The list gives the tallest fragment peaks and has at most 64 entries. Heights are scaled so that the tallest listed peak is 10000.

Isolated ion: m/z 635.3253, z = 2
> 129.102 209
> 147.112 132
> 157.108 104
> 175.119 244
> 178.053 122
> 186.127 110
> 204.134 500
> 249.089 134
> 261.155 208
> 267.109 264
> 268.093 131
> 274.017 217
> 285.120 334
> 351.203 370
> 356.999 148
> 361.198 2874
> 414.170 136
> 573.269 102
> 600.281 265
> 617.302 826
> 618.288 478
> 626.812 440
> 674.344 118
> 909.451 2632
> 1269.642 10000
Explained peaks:
157.108  y1-H2O
175.119  y1
361.198  y2
626.812  prec-NH3++
909.451  b9
1269.642  prec
Peptide call: RIPAQGGNDWR - about even, 60%

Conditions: Species of origin: Flavobacterium johnsoniae. The sample: strain: CJ1827 (streptomycin-resistant derivative of ATCC 17061); material: cell lysate; medium: Casitone Yeast Extract (CYE); extract: anti-GFP co-immunoprecipitation after DSSO cross-linking. Proteins were cut into peptides with trypsin. Measured on Q Exactive Plus. Peaks come from MaxQuant's processed lists, in which most multiply charged fragments are given as 1+.